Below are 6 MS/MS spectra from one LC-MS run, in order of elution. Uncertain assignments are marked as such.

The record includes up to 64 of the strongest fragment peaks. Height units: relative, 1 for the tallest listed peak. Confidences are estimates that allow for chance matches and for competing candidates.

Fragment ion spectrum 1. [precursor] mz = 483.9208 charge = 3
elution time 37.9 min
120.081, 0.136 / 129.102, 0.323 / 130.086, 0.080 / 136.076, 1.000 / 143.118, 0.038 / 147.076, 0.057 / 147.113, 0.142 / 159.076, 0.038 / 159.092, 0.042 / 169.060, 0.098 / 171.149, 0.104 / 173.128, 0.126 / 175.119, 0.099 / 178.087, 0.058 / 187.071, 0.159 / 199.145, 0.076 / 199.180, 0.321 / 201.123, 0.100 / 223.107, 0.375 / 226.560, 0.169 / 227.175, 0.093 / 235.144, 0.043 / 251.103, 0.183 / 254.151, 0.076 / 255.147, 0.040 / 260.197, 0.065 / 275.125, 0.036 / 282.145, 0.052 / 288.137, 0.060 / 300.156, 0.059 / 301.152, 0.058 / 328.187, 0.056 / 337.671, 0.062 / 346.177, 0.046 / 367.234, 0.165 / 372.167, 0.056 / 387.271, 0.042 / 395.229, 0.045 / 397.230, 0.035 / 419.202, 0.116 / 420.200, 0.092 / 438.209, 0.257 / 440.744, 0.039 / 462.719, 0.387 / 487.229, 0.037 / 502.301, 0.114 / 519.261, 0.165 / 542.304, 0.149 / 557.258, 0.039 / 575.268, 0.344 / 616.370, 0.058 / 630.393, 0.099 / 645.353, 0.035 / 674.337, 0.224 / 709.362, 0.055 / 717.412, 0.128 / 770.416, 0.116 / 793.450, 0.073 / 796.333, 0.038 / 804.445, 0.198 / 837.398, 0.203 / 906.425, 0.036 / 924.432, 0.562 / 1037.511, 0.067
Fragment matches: y1+ +K 147.113, y3+ +N[Ammonia-loss]G 301.152, y4+ +H 438.209, y5+ +H 575.268, y5++ 288.137, y6+ +V 674.337, y6++ 337.671, y7+ +Y 837.398, y7++ 419.202, y8+ +S 924.432, y8++ 462.719, y9+ +I 1037.511, y9++ 519.261, b2+ +EG 187.071, b3+ +L 300.156, y1-H2O+ 129.102, y1-NH3+ 130.086, y4-H2O+ 420.200, y8-H2O+ 906.425, b2-H2O+ 169.060, b3-H2O+ 282.145, b4-H2O+ 395.229, a2+ 159.076, int IS-CO 173.128, int LI-CO 199.180, int IS 201.123, int SY-CO 223.107, int LI 227.175, int SY 251.103, int HH 275.125, int SYVH 487.229, Imm-Y 136.076
Candidates:
1) EGLIISYVHHN[Ammonia-loss]GK	0.75

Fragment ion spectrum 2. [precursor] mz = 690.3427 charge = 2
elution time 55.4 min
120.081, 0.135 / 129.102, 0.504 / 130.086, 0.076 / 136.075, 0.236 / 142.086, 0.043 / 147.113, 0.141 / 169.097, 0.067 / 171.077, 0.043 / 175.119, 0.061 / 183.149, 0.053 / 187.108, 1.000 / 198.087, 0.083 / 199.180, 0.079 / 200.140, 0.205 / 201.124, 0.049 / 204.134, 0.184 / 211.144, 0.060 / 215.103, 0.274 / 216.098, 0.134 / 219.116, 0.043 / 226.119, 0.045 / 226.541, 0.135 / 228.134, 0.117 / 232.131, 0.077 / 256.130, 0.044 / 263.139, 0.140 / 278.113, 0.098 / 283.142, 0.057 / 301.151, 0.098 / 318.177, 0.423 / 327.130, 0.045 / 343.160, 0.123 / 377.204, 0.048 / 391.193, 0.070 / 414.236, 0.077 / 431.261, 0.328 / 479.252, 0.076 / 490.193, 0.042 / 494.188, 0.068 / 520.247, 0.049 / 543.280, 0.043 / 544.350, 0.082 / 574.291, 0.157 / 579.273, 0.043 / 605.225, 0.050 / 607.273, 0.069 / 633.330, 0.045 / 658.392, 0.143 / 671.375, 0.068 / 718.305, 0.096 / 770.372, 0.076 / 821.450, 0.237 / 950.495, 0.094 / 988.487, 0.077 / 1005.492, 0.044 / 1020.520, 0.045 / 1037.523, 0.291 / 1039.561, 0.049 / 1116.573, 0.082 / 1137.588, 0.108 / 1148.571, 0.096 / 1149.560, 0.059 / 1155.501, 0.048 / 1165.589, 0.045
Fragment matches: y1+ +K 147.113, y2+ +G 204.134, y3+ +N 318.177, y4+ +I 431.261, y5+ +I 544.350, y6+ +N 658.392, y7+ +Y 821.450, y8+ +E 950.495, y9+ +S 1037.523, y10+ +Q 1165.589, b2+ +DV 215.103, b3+ +Q 343.160, y1-H2O+ 129.102, y1-NH3+ 130.086, y3-NH3+ 301.151, y4-NH3+ 414.236, y10-H2O++ 574.291, a2+ 187.108, int QS-H2O 198.087, int VQ-CO 200.140, int QS 216.098, int VQ 228.134, int YN 278.113, int SEYN 494.188, Imm-Y 136.075
Candidates:
1) DVQSEYNIINGK	0.99
Mass error: -1.5 ppm

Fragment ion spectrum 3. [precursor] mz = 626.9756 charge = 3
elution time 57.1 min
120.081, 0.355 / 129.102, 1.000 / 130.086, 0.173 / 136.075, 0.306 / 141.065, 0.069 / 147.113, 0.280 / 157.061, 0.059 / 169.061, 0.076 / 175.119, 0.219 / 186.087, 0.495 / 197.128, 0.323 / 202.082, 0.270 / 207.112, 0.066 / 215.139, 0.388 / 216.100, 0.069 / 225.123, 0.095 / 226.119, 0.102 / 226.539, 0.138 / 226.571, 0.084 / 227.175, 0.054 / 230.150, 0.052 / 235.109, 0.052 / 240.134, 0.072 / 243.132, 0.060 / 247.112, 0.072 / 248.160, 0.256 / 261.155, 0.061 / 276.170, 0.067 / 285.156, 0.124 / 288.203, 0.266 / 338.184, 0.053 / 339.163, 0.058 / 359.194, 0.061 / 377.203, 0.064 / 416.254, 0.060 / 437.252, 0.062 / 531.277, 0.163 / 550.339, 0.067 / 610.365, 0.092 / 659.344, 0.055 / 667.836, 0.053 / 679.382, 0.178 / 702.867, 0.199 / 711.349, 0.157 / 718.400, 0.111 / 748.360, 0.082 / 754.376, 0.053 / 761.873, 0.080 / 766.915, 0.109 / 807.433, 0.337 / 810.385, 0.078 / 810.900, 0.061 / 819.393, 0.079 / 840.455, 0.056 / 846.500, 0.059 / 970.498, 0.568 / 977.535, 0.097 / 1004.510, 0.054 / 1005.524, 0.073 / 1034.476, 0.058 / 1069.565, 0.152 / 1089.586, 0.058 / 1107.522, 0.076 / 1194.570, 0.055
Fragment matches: y1+ +K 147.113, y2+ +T 248.160, y3+ +E 377.203, y6+ +DLL 718.400, y7+ +K 846.500, y8+ +M 977.535, y11++ +NNE 667.836, y12++ +S 711.349, y13++ +T 761.873, b2+ +EL 243.132, y1-H2O+ 129.102, y1-NH3+ 130.086, y2-H2O+ 230.150, y3-H2O+ 359.194, y14-NH3++ 810.385, b2-H2O+ 225.123, b3-H2O+ 339.163, a2+ 215.139
Candidates:
1) ELNTSNNEMKDLLETK	0.99
Mass error: +0.5 ppm

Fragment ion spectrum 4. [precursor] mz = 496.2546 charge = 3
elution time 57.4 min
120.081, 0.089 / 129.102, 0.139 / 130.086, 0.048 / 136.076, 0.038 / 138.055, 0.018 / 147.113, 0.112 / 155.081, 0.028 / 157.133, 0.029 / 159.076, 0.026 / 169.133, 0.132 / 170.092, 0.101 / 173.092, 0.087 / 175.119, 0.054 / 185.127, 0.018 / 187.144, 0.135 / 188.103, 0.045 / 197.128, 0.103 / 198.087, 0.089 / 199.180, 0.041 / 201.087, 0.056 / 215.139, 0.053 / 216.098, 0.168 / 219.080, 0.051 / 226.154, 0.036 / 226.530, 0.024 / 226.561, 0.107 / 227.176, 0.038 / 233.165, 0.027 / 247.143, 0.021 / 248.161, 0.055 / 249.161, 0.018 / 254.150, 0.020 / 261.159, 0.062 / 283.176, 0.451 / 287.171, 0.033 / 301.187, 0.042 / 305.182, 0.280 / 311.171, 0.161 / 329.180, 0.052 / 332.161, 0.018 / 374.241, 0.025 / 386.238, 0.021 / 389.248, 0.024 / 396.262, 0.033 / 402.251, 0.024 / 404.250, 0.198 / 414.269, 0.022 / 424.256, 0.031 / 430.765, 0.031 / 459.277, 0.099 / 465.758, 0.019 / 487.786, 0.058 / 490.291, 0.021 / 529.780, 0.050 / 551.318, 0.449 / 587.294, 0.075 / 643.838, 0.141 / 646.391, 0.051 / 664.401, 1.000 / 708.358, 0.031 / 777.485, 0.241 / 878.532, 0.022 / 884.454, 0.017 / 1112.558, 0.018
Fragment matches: y1+ +R 175.119, y7++ 465.758, y8++ +Q 529.780, y9++ +D 587.294, y10++ +L 643.838, y11++ +E 708.358, b2+ +AE 201.087, a2+ 173.092
Candidates:
1) AELDQLREEIDR	0.90
Mass error: -0.2 ppm

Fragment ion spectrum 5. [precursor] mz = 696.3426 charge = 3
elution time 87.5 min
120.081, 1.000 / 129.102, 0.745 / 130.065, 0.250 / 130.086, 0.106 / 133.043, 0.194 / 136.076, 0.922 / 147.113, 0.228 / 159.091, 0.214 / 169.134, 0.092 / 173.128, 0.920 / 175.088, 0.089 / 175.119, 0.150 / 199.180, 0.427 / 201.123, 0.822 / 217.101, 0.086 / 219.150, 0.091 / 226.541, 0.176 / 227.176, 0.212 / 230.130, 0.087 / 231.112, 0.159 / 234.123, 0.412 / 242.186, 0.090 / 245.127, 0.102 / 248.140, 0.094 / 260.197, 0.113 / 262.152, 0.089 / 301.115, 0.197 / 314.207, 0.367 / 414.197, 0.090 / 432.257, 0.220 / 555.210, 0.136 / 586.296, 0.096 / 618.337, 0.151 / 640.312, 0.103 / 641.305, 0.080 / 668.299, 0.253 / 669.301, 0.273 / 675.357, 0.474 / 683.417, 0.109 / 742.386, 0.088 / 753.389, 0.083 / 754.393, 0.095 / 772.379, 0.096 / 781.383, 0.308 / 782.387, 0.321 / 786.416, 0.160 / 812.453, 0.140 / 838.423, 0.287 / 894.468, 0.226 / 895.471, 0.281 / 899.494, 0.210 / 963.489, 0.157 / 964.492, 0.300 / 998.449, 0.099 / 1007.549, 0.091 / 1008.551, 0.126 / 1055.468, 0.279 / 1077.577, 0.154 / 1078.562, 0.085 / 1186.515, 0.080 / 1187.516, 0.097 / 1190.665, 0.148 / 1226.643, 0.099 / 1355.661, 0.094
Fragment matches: y1+ +R 175.119, y2+ +S 262.152, y4+ +GI 432.257, y5+ +W 618.337, y6+ +G 675.357, y7+ +Y 838.423, y8+ +C[Carbamidomethyl] 998.449, y9+ +G 1055.468, y10+ +M 1186.515, b3+ +DGQ 301.115, b4+ +L 414.197, b7+ +KPF 786.416, b8+ +I 899.494, y2-NH3+ 245.127, y11-H2O++ 641.305, Imm-F 120.081, Imm-C(cam) 133.043, Imm-Y 136.076, Imm-W 159.091, y10+ M+1 1187.516
Candidates:
1) DGQLKPFIMGC[Carbamidomethyl]YGWGISR with an M+2 precursor	0.99

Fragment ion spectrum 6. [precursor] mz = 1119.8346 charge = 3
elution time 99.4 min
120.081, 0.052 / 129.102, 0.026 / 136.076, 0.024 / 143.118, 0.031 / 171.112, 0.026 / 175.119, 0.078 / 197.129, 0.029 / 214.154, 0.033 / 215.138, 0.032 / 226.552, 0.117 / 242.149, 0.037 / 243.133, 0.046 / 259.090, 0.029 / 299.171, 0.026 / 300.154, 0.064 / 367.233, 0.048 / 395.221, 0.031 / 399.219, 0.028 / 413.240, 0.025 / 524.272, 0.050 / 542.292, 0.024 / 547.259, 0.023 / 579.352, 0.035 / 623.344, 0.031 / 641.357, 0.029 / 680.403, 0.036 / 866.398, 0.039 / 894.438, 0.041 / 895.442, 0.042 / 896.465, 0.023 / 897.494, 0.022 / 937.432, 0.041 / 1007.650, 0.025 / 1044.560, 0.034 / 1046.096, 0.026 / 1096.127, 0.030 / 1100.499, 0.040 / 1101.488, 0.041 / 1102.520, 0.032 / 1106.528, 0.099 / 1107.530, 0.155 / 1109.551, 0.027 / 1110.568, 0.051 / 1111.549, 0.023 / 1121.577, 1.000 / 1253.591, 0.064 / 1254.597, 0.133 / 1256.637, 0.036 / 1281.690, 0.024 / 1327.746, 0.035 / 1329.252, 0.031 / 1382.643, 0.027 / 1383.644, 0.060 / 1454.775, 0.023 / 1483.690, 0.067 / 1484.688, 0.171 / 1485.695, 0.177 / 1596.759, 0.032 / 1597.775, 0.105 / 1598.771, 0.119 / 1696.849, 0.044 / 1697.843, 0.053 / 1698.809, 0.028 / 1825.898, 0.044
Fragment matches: y1+ +R 175.119, y7+ 866.398, y8+ +A 937.432, y9+ +Y 1100.499, Imm-F 120.081, Imm-Y 136.076
Candidates:
1) GFNTPGYSNPEFDALIEEFEYADTFEQAR	0.60

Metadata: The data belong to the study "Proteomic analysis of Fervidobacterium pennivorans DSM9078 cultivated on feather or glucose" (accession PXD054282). The origin of the sample is Fervidobacterium pennivorans DSM 9078. Enzymatic digestion was performed using trypsin. What were the spectra measured on? Orbitrap Exploris 480.